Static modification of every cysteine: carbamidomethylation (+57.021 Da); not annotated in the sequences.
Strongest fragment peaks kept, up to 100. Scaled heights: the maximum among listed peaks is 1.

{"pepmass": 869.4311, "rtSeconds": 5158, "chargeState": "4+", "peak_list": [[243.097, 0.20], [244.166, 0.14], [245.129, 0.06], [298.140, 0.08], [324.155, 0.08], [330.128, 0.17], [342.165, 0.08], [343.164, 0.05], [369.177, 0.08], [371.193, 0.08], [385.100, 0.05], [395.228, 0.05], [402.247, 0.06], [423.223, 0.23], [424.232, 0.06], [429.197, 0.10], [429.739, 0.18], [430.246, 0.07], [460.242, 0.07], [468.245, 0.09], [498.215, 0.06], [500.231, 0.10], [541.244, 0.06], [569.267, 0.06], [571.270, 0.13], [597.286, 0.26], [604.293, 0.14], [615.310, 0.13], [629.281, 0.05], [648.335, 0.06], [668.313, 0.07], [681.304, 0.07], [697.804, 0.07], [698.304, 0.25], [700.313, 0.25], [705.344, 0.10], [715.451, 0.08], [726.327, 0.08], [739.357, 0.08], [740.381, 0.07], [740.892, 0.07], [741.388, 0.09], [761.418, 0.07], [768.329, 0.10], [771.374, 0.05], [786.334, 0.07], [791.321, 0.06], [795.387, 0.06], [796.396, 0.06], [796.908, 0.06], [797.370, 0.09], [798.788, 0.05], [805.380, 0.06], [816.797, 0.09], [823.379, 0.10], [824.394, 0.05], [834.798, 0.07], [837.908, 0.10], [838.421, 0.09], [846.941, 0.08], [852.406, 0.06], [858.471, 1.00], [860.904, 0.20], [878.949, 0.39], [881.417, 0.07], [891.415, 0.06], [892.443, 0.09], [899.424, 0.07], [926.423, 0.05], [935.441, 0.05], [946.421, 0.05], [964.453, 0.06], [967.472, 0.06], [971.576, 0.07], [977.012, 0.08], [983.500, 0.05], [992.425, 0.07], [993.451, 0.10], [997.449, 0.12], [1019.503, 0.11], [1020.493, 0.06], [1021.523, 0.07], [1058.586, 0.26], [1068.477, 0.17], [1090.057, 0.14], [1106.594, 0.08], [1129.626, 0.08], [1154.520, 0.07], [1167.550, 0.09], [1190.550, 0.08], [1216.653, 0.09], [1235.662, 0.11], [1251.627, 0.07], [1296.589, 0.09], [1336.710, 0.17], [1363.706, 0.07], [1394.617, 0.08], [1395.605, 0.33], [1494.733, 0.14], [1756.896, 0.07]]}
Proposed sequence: AEEVAAEPEAAVEPEPVPAGPAM[Oxidation]SASIPFLEQPK
ID confidence: 0.95
Other possibilities: n/a
PTMs: oxidation on M23; Calculated mass: 3473.6912 Da; Precursor error: +1.2 ppm; Bond coverage: 19 of 33; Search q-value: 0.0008; Observed mass: 3473.695 Da; Cleavage: one end was not made by the enzyme; Residues the ladder does not order: A1-E3, E9-A10, P14-E15, P16-V17, P18-A22, S26-I27, F29-Q32, P33-K34
Peak assignments:
m/z 244.166: y2
m/z 298.140: int(AEP)
m/z 324.155: int(PEP)
m/z 330.128: b3
m/z 369.177: int(AAEP)
m/z 371.193: int(LEQ)
m/z 423.223: int(PEPV)
m/z 429.197: b4
m/z 429.739: y7^2
m/z 468.245: int(LEQP)
m/z 500.231: b5
m/z 541.244: int(PAGPAM[Oxidation])
m/z 571.270: b6
m/z 597.286: int(PEAAVE)
m/z 615.310: int(PFLEQ)
m/z 700.313: b7
m/z 761.418: y6
m/z 797.370: b8
m/z 858.471: y7
m/z 878.949: y17^2
m/z 977.012: y19^2
m/z 997.449: b10
m/z 1058.586: y9
m/z 1068.477: b11
m/z 1090.057: y21^2
m/z 1129.626: y10
m/z 1167.550: b12
m/z 1216.653: y11
m/z 1296.589: b13
m/z 1363.706: y12
m/z 1756.896: y17

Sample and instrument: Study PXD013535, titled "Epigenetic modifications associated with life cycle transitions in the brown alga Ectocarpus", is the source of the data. The specimen is from Ectocarpus siliculosus. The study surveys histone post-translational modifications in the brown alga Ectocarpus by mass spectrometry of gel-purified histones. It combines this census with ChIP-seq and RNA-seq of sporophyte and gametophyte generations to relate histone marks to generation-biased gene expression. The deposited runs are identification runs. Sample details: strain: Ec32; material: histones from isolated nuclei; extract: acid-extracted histones, SDS-PAGE gel band, protease digest. Peptides were produced with trypsin as the protease. MS/MS on Q Exactive HF-X, fragmentation by HCD.